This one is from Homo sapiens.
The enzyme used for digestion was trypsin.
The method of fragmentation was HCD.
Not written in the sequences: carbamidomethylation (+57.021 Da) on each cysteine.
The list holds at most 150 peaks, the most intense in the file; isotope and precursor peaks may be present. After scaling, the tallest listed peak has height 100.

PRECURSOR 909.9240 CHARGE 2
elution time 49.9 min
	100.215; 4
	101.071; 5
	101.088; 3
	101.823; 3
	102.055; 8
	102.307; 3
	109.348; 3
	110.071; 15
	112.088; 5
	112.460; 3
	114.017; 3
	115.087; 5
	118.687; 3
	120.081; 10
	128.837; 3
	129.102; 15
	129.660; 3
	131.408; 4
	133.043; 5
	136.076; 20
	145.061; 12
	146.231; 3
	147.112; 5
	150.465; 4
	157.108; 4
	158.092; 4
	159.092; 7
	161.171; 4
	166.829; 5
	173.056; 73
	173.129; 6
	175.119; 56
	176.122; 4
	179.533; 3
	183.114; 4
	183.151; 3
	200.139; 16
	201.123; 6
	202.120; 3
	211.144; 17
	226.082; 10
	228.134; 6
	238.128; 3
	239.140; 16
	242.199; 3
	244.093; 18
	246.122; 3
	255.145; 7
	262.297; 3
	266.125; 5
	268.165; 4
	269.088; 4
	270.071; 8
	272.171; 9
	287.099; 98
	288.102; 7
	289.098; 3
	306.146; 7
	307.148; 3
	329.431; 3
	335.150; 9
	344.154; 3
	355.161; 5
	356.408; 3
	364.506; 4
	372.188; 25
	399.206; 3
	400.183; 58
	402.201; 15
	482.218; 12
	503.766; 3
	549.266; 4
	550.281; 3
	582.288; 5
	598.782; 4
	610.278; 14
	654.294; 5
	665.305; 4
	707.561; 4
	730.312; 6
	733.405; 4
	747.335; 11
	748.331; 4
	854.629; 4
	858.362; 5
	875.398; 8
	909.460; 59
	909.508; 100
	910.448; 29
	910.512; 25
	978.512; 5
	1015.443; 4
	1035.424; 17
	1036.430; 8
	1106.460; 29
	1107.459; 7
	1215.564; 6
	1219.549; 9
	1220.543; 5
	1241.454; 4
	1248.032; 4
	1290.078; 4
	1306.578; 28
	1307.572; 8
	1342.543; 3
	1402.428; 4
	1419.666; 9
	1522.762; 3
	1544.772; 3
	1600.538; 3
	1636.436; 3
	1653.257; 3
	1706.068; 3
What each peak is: b2 (287.099), b1 (173.056), b3 (400.183), y1 (175.119), y8 (1106.460), y10 (1306.578), a3 (372.188), y7 (1035.424), internal NL-CO (200.139), H immonium (110.071), y4 (610.278), y3 (482.218), a1 (145.061), y5 (747.335), F immonium (120.081), y9 (1219.549), y2 (335.150), y11 (1419.666), E immonium (102.055), y6 (875.398), y10 13C (1307.572), y7 13C (1036.430), b2-NH3 (270.071), y8 13C (1107.459), b2 13C (288.102), y5-NH3 (730.312), internal NL (228.134), internal LS (201.123), internal LS-CO (173.129), R-NH3 immonium (112.088), y6-NH3 (858.362), Q immonium (101.071), C(cam) immonium (133.043), y9 13C (1220.543), b5-H2O (582.288), internal QH (266.125), y1 13C (176.122), internal LS-H2O (183.114), y1-NH3 (158.092), y1-H2O (157.108), b2-H2O (269.088), internal QH-CO (238.128), internal CQ (289.098)
First choice: (carb)-ENLLSLACQHQFCR, 99%
Mods: carbamylation on the N-terminus | Formula: C75H119N25O24S2 | Monoisotopic mass: 1817.8301 Da | Bonds covered: 13 of 13 | Source protein: E3 ubiquitin-protein ligase ARIH2 (ARIH2, O95376) | Protein positions: 149-162 | Species: Homo sapiens | Observed mass: 1817.833 Da